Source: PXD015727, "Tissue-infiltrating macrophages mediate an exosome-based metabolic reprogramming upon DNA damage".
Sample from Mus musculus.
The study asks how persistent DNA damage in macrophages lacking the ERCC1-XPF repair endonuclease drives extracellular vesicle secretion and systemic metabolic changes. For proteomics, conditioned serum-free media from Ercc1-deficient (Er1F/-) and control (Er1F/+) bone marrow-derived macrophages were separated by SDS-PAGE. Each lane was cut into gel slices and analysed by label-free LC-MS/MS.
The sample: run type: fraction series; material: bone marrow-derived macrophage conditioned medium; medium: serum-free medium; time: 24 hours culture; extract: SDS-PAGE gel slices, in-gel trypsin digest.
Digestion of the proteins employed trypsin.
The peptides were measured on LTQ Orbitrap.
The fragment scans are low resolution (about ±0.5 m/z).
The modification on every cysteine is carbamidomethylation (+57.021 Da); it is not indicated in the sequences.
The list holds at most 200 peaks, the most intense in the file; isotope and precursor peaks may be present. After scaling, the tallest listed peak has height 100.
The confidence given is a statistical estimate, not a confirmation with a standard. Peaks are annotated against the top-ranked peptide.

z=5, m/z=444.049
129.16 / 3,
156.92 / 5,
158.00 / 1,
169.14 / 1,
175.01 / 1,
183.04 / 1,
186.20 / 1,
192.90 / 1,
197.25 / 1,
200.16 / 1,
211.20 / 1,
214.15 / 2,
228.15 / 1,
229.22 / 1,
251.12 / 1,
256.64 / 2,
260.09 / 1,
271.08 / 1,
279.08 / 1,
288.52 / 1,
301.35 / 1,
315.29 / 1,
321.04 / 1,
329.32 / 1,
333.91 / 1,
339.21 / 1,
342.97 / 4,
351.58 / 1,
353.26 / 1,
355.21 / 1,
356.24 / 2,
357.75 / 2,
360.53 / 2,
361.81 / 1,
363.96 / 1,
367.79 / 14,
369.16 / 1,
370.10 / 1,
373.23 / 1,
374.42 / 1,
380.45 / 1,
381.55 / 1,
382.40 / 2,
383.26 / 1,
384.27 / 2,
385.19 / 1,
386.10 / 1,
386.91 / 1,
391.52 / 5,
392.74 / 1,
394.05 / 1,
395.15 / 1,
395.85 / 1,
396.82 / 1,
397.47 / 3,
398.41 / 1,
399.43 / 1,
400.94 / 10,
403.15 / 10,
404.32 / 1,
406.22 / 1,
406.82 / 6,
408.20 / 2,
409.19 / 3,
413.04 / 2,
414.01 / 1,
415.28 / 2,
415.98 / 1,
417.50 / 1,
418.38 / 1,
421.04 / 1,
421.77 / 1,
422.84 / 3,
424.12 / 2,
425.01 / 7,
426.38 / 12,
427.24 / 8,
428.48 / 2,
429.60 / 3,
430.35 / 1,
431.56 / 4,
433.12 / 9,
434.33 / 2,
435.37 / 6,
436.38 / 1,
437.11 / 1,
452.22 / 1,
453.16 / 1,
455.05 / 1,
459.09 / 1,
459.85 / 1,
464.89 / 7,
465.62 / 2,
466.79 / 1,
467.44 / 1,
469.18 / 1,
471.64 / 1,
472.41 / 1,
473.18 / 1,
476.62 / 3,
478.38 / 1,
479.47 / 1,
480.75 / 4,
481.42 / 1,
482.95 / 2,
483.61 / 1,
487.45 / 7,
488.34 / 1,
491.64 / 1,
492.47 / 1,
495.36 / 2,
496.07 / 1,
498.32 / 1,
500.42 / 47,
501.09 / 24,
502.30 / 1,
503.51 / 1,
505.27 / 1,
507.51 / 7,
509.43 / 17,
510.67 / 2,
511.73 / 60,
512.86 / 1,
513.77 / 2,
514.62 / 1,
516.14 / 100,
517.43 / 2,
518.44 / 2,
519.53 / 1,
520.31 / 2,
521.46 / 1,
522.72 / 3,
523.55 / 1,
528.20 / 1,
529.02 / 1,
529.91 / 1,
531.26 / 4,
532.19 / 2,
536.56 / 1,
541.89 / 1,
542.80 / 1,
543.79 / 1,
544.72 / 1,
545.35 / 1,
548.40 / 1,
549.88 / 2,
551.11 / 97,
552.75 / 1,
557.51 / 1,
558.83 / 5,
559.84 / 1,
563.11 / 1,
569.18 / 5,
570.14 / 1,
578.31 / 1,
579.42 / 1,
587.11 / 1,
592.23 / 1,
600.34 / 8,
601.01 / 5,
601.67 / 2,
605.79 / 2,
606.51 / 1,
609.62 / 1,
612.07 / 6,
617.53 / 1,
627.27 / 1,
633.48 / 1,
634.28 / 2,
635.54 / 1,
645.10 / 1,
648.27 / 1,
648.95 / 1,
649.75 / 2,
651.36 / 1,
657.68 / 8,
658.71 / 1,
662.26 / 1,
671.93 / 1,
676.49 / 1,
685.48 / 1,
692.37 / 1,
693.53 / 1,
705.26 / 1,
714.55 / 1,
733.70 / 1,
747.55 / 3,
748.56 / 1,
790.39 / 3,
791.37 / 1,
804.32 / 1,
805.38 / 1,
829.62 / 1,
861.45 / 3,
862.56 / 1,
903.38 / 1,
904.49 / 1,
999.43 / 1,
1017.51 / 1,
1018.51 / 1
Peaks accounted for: 464.89 y7++ | 551.11 y9++ +TA | 367.79 y9+++ | 400.94 y10+++ +V | 657.68 y11++ +N | 790.39 b7 | 509.43 b9++ +LN | 558.83 b10++ +V | 495.36 b5-NH3 | 501.09 b9-NH3++ | 129.16 a2 | 500.42 y8++ or b9-H2O++ | 791.37 b7 isotope
Rank 1: GVNLKDYLNVTAVHLFKER, firm
Modifications: none
Theoretical neutral mass: 2215.2113 Da
Backbone bonds with an ion: 5 of 18
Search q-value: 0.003
Order not shown by the fragments: G1-Y7, T11-A12, V13-R19